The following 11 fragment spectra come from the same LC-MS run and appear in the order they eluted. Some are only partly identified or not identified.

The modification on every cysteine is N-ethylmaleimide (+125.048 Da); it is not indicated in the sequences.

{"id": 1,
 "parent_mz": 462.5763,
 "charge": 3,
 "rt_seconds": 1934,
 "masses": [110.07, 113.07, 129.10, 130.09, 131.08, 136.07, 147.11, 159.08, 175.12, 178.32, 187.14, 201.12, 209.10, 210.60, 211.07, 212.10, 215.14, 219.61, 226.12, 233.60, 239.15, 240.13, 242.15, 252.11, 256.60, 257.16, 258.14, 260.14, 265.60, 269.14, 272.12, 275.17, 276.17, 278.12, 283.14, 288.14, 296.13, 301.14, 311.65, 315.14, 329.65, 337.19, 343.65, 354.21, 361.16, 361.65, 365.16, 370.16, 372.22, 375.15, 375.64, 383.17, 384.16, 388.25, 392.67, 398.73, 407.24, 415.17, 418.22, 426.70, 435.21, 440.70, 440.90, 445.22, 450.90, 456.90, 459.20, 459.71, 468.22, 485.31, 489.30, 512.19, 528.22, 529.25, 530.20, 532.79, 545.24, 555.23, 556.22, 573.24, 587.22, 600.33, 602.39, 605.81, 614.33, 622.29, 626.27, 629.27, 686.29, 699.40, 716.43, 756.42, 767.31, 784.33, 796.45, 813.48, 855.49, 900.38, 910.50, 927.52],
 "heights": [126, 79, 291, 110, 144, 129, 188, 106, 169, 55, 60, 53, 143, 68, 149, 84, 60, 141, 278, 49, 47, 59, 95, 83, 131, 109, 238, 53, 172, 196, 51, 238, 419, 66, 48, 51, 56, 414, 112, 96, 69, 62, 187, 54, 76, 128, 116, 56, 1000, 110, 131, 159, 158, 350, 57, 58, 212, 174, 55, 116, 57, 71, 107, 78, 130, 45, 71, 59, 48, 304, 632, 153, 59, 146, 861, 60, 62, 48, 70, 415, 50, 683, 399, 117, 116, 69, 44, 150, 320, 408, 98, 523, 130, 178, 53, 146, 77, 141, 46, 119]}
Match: GTYHNPNLTLQK
How sure: near certain
Mods: none; Formula: C61H96N18O19; Order not fixed by the main ion series: G1-T2
Interpreted peaks: immonium H (110.07) | y1-H2O (129.10) | y1-NH3 (130.09) | a2 (131.08) | immonium Y (136.07) | y1 (147.11) | b2 (159.08) | y2-H2O (257.16) | y2-NH3 (258.14) | y2 (275.17) | b5-H2O^2 (278.12) | b7-NH3^2 (384.16) | y3 (388.25) | b7^2 (392.67) | y7-NH3^2 (398.73) | y7^2 (407.24) | internal YHN (415.17) | b8-NH3^2 (440.70) | parent-NH3^3 (456.90) | b4 (459.20) | y4 (489.30) | y9^2 (532.79) | a5 (545.24) | b5-H2O (555.23) | b5-NH3 (556.22) | b5 (573.24) | y5 (602.39) | y10-NH3^2 (605.81) | y10^2 (614.33) | y6-NH3 (699.40) | y6 (716.43) | b7-NH3 (767.31) | b7 (784.33) | y7-NH3 (796.45) | y7 (813.48) | y8-NH3 (910.50) | y8 (927.52)

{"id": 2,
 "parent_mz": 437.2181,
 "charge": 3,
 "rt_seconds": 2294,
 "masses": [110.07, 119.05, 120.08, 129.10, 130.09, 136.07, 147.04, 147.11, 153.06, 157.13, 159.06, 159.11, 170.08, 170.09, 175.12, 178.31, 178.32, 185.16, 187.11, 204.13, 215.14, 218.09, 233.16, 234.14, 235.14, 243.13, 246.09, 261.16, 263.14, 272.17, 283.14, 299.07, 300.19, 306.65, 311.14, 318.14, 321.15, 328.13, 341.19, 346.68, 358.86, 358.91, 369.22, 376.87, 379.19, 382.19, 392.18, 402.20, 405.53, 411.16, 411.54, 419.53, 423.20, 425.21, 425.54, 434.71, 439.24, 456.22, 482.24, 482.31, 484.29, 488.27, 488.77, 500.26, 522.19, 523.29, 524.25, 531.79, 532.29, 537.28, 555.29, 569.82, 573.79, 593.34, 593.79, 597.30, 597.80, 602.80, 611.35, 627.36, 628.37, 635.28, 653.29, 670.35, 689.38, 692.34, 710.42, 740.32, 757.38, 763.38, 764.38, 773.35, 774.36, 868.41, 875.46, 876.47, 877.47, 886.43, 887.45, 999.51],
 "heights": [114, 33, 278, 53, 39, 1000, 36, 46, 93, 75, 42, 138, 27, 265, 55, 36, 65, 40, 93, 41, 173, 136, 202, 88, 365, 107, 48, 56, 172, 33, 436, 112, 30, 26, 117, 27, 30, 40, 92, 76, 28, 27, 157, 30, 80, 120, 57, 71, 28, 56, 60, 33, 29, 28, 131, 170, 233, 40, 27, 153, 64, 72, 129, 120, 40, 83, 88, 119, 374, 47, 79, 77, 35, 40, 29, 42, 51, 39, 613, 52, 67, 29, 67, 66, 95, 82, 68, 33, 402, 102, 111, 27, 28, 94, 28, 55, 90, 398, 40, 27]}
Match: YFIESGEHISK
How sure: near certain
Mods: none; Formula: C60H88N14O19; Order not fixed by the main ion series: G6-E7, H8-I9
Interpreted peaks: immonium H (110.07) | immonium F (120.08) | y1-H2O (129.10) | y1-NH3 (130.09) | immonium Y (136.07) | y1 (147.11) | y2 (234.14) | a2 (283.14) | b2 (311.14) | y7^2 (379.19) | internal SGEH (411.16) | y8-H2O^2 (434.71) | y4 (484.29) | y9^2 (500.26) | y10^2 (573.79) | y6 (670.35) | y7 (757.38) | y8-H2O (868.41) | y8 (886.43) | y9 (999.51)

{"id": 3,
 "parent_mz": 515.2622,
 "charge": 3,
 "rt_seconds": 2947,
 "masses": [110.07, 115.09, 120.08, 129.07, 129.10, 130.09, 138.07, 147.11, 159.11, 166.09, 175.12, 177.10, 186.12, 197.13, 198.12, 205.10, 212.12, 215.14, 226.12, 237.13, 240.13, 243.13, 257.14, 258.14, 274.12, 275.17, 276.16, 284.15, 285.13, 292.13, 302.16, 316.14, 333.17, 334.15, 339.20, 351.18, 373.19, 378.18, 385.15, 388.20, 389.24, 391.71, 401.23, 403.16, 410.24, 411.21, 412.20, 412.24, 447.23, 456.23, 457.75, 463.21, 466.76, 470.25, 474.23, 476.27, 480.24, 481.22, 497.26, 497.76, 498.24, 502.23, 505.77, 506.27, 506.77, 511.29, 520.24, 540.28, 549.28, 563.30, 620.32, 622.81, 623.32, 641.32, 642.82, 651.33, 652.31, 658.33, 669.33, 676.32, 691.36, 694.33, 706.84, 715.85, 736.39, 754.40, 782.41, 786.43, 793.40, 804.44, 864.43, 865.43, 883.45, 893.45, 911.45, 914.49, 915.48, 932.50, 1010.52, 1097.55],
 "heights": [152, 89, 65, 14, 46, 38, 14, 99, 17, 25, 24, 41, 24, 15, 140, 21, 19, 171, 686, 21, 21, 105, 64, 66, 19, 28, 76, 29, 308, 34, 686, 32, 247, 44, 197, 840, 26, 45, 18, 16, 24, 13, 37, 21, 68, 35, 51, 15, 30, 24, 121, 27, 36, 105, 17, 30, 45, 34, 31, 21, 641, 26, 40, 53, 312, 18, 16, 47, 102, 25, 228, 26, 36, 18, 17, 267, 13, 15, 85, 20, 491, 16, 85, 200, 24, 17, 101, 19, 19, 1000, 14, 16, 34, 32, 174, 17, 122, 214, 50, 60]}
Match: IEGFSVEIEQHQK
How sure: near certain
Mods: none; Formula: C68H106N18O23; Order not fixed by the main ion series: Q10-H11
Interpreted peaks: immonium H (110.07) | immonium F (120.08) | y1-H2O (129.10) | y1-NH3 (130.09) | y1 (147.11) | a2 (215.14) | b2 (243.13) | y2-NH3 (258.14) | internal GFS-H2O (274.12) | y2 (275.17) | internal GFS (292.13) | y6^2 (391.71) | b4 (447.23) | y7^2 (456.23) | y8-NH3^2 (497.26) | y8^2 (505.77) | y4 (540.28) | y9^2 (549.28) | y10^2 (622.81) | y10^2 iso1 (623.32) | y11-NH3^2 (642.82) | y11^2 (651.33) | y5 (669.33) | y12-H2O^2 (706.84) | y12^2 (715.85) | y6 (782.41) | y7-H2O (893.45) | y7 (911.45) | y8 (1010.52) | y9 (1097.55)

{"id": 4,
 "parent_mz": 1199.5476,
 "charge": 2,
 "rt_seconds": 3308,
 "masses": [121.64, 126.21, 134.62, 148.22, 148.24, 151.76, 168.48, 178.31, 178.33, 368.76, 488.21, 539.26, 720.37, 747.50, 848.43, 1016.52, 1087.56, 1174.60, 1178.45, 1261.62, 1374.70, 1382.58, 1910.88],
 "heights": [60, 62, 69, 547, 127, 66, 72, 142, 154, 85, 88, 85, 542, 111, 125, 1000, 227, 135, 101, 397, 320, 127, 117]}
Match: SGASNAGNDSYLSSAPAQPSFVDR
How sure: very likely
Mods: none; Formula: C100H152N30O39; Order not fixed by the main ion series: S1-A6, G7-Y11, P16-A17, P19-R24
Interpreted peaks: b6 (488.21) | y6 (720.37) | y7 (848.43) | y9 (1016.52) | y10 (1087.56) | y11 (1174.60) | y12 (1261.62) | y13 (1374.70) | b15 (1382.58) | y18 (1910.88)

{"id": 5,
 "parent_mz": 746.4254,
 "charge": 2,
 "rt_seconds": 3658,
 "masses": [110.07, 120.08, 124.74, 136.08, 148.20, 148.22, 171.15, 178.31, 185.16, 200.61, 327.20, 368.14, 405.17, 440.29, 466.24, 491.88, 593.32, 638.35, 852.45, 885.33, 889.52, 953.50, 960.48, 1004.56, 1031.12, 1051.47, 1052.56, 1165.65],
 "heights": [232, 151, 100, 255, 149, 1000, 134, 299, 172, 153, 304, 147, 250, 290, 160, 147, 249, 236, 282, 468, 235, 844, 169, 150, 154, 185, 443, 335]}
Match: VVQLVTSSIVTM[Oxidation]AK
How sure: very likely
Mods: oxidation on M12; Formula: C65H118N16O21S; From protein: Proteophosphoglycan 5 (FGENESH: predicted gene_5.494, A0A0K3CDU3); Protein's organism: Rhodotorula toruloides; Order not fixed by the main ion series: V1-Q3, S7-K14
Interpreted peaks: a2 (171.15) | b3 (327.20) | b4 (440.29) | y12-H2O^2 (638.35) | y8 (852.45) | y9 (953.50) | y10 (1052.56) | y11 (1165.65)

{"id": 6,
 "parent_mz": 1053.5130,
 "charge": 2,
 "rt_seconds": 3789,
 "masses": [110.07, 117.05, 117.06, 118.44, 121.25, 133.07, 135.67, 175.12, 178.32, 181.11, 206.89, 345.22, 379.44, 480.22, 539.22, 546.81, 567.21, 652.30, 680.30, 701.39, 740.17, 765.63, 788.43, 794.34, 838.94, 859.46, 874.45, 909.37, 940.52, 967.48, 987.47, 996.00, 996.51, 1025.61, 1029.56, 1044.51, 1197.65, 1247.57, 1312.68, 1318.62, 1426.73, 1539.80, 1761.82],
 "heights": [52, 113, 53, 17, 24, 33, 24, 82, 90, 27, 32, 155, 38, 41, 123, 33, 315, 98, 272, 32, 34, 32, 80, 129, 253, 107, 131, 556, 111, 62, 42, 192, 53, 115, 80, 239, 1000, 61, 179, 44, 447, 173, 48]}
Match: DGGEAHINDPAGLASLQDAVR
How sure: near certain
Mods: none; Formula: C87H140N28O33; Order not fixed by the main ion series: G3-E4, P10-A11, G12-L13, L16-D18, A19-V20
Interpreted peaks: immonium H (110.07) | y1 (175.12) | y3 (345.22) | internal HIND (480.22) | a6 (539.22) | b6 (567.21) | a7 (652.30) | b7 (680.30) | y6 (701.39) | y7 (788.43) | b8 (794.34) | y16^2 (838.94) | y8 (859.46) | y17^2 (874.45) | b9 (909.37) | y19^2 (967.48) | y20^2 (996.00) | y10 (1029.56) | parent-H2O^2 (1044.51) | y12 (1197.65) | b13 (1247.57) | y13 (1312.68) | y14 (1426.73) | y15 (1539.80) | b18 (1761.82)

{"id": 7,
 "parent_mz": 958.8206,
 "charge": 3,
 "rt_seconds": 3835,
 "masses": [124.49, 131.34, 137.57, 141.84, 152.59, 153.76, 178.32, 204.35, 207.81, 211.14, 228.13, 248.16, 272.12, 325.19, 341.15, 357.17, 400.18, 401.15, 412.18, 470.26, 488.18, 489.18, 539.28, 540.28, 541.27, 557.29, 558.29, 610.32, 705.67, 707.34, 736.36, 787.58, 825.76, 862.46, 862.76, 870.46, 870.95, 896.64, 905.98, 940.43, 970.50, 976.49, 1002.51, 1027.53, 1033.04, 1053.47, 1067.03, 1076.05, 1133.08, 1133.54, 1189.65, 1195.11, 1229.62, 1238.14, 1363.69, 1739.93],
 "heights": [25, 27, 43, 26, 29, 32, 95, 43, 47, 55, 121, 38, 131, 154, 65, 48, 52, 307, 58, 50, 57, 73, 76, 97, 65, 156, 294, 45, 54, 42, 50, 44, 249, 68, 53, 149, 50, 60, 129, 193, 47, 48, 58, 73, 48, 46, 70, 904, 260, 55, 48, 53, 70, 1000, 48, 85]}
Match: GDVQPLNPNEAPAAHTFIHNNLLYTK
How sure: very likely
Mods: none; Formula: C129H196N36O39; Order not fixed by the main ion series: G1-V3, P5-L6, P12-Y24, T25-K26
Interpreted peaks: internal PL (211.14) | internal VQ (228.13) | y2 (248.16) | b3 (272.12) | internal VQP (325.19) | internal PNE (341.15) | b4 (400.18) | internal PNEA (412.18) | b6 (610.32) | b7-NH3 (707.34) | y15^2 (870.46) | y16^2 (905.98) | y17^2 (970.50) | y18^2 (1027.53) | y19-H2O^2 (1067.03) | y19^2 (1076.05) | y20^2 (1133.08) | y22-NH3^2 (1229.62) | y22^2 (1238.14) | y15 (1739.93)

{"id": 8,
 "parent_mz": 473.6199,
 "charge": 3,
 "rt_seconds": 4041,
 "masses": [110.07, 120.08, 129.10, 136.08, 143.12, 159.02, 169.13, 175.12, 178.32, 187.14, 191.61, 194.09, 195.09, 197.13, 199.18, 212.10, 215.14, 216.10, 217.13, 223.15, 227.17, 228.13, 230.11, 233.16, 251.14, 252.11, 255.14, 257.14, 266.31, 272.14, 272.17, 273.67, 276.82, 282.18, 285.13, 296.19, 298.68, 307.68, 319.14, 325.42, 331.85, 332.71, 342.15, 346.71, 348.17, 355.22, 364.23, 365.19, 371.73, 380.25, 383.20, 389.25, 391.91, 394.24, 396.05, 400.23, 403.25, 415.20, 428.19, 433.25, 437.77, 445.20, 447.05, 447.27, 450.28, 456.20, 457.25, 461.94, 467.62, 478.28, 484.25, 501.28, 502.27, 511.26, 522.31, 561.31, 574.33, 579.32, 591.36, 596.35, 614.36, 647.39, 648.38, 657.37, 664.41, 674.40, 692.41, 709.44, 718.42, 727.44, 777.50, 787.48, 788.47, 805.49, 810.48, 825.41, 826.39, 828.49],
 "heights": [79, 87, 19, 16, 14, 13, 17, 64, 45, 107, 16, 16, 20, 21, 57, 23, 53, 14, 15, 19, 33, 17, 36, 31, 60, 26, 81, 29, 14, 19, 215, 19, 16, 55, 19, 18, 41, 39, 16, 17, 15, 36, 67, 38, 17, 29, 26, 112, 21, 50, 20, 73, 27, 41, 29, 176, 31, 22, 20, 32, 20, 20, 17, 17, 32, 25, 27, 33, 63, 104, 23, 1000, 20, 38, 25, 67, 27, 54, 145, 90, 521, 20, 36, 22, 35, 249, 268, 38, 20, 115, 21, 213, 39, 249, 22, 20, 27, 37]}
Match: LNHLLTLLTQPR
How sure: near certain
Mods: none; Formula: C64H111N19O17; From protein: BY PROTMAP: gi|472586348|gb|EMS23876.1| Dynamitin subunit 2 [Rhodosporidium toruloides NP11] gi|647397564|emb|CDR40685.1| RHTO0S05e06238g1_1 [Rhodosporidium toruloides] (FGENESH: predicted gene_12.114, A0A0K3CM90); Protein's organism: Rhodotorula toruloides; Order not fixed by the main ion series: L1-N2
Interpreted peaks: immonium H (110.07) | y1 (175.12) | internal LT-CO (187.14) | internal LT-H2O (197.13) | internal LL-CO (199.18) | internal TQ-H2O (212.10) | internal LT (215.14) | internal LL (227.17) | b2 (228.13) | internal TQ (230.11) | y4^2 (251.14) | internal NH (252.11) | y2-NH3 (255.14) | y2 (272.17) | y5-H2O^2 (298.68) | y5^2 (307.68) | b6^2 (346.71) | b3-NH3 (348.17) | y6-H2O^2 (355.22) | y6^2 (364.23) | b3 (365.19) | y3-NH3 (383.20) | b7-H2O^2 (394.24) | y3 (400.23) | b7^2 (403.25) | a4 (450.28) | parent-H2O^3 (467.62) | b4 (478.28) | y4-NH3 (484.25) | y4 (501.28) | b5-NH3 (574.33) | b5 (591.36) | y5-H2O (596.35) | y5 (614.36) | a6 (664.41) | b6-H2O (674.40) | b6 (692.41) | y6-H2O (709.44) | y6 (727.44) | a7 (777.50) | b7-H2O (787.48) | b7-NH3 (788.47) | b7 (805.49) | y7-H2O (810.48) | y7 (828.49)

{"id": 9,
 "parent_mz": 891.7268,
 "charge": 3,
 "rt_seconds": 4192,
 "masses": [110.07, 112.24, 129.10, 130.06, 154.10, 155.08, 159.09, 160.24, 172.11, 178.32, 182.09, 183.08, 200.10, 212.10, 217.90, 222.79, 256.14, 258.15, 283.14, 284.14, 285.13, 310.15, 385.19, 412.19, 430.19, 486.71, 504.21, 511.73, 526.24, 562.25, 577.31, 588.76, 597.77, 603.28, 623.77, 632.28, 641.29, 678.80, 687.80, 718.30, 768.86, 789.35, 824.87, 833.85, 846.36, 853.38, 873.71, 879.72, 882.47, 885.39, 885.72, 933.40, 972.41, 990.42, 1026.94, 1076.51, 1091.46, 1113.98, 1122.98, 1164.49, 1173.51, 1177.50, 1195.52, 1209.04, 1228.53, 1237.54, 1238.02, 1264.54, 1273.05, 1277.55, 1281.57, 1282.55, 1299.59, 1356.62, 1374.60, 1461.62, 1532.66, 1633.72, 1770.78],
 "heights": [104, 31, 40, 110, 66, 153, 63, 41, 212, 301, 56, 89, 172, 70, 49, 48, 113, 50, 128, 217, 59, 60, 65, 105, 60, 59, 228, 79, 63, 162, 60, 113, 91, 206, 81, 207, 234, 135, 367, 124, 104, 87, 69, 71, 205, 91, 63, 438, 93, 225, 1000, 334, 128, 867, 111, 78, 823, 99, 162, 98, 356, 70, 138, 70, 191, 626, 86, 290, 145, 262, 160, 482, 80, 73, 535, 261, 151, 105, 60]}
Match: QAGATCVFHTASPWTGSGADVCEK
How sure: near certain
Mods: only the fixed ones; Formula: C115H169N31O39S2; Order not fixed by the main ion series: C6-F8, C22-K24
Interpreted peaks: immonium H (110.07) | y1-H2O (129.10) | immonium W (159.09) | a2 (172.11) | b2-H2O (182.09) | b2-NH3 (183.08) | b2 (200.10) | internal PW-CO (256.14) | y2-H2O (258.15) | internal PW (284.14) | internal FH (285.13) | b4-H2O (310.15) | internal PWT (385.19) | b5-NH3 (412.19) | y9-H2O^2 (486.71) | y3 (504.21) | b9-H2O^2 (511.73) | b10-H2O^2 (562.25) | b11-H2O^2 (597.77) | y4 (603.28) | b12-H2O^2 (641.29) | y12-H2O^2 (678.80) | y12^2 (687.80) | y5 (718.30) | y6 (789.35) | y7 (846.36) | b8-H2O (885.39) | parent-H2O^3 (885.72) | y8 (933.40) | y9-H2O (972.41) | y9 (990.42) | b20-H2O^2 (1026.94) | y10 (1091.46) | y19-H2O^2 (1113.98) | y19^2 (1122.98) | y20-H2O^2 (1164.49) | y20^2 (1173.51) | b11-NH3 (1195.52) | y21^2 (1209.04) | y22-H2O^2 (1228.53) | y22^2 (1237.54) | y23-NH3^2 (1264.54) | y23^2 (1273.05) | y11 (1277.55) | b12-H2O (1281.57) | b12-NH3 (1282.55) | b12 (1299.59) | y12 (1374.60) | y13 (1461.62) | y14 (1532.66) | y15 (1633.72) | y16 (1770.78)

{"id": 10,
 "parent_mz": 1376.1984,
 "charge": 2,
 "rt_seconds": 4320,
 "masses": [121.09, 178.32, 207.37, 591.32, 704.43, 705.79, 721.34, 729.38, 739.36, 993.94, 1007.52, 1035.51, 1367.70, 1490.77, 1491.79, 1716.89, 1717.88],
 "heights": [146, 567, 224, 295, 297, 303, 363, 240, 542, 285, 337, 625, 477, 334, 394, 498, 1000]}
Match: SPAPVESAPAQPEPETSATTVITETLK
How sure: toss-up
Interpreted peaks: y5 (591.32) | y6 (704.43) | b8-H2O (721.34) | b8 (739.36) | a11 (1007.52) | b11 (1035.51) | parent-NH3^2 (1367.70) | y14 (1490.77) | y14 iso1 (1491.79) | y16 (1716.89) | y16 iso1 (1717.88)

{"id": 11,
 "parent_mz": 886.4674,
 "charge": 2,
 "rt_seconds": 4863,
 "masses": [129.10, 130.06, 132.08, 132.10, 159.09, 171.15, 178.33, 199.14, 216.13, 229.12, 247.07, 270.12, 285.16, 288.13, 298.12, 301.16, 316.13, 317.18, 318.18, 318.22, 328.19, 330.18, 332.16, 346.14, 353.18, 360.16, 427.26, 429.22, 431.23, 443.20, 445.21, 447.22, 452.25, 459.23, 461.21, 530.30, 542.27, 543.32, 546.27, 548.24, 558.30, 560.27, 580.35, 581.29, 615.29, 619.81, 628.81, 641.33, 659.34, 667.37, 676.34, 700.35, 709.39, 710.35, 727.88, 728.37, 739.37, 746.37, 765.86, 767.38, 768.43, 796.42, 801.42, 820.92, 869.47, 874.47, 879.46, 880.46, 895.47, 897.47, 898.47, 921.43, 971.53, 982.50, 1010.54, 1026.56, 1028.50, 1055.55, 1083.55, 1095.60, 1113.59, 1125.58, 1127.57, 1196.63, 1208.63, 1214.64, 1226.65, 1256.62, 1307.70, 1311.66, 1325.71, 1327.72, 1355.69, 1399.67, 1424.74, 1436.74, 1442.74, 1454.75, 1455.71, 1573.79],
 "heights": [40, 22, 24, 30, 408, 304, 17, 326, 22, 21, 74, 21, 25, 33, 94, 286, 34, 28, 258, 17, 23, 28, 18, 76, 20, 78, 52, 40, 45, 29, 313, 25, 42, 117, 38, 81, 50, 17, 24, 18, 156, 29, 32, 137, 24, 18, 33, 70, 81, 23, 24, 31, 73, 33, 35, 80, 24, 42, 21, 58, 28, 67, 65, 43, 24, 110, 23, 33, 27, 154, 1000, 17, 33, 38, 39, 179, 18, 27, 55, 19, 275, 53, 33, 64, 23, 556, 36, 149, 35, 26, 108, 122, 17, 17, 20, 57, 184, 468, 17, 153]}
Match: VVMDITSKPPGTVEWL
How sure: near certain
Mods: none; Formula: C81H130N18O24S; Order not fixed by the main ion series: P10-T12
Interpreted peaks: y1 (132.10) | immonium W (159.09) | a2 (171.15) | b2 (199.14) | internal SK (216.13) | internal DI (229.12) | internal MD (247.07) | internal EW-CO (288.13) | internal EW-H2O (298.12) | internal EW (316.13) | internal TSK (317.18) | y2 (318.18) | b3 (330.18) | internal VMD (346.14) | internal PPGT (353.18) | internal MDI (360.16) | y3-H2O (429.22) | b4 (445.21) | y3 (447.22) | internal PPGTV (452.25) | internal VMDI (459.23) | internal MDIT (461.21) | a5 (530.30) | b5 (558.30) | internal PPGTVE (581.29) | b6-H2O (641.33) | b6 (659.34) | b14^2 (727.88) | b7-H2O (728.37) | b7 (746.37) | y7 (801.42) | b15^2 (820.92) | b8 (874.47) | y8-H2O (880.46) | y8 (898.47) | b9 (971.53) | y9 (1026.56) | y10 (1113.59) | y11-H2O (1196.63) | b12-H2O (1208.63) | y11 (1214.64) | b12 (1226.65) | b13-H2O (1307.70) | b13 (1325.71) | y12 (1327.72) | y13-H2O (1424.74) | b14-H2O (1436.74) | y13 (1442.74) | b14 (1454.75) | y14 (1573.79)

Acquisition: The study's record names Yarrowia lipolytica and Rhodotorula toruloides. Experimental condition: strain: IFO0880; material: cells; method: label-free data-dependent acquisition, Orbitrap Fusion Lumos. The enzyme used for digestion was trypsin. The technique used to fragment the peptides was HCD.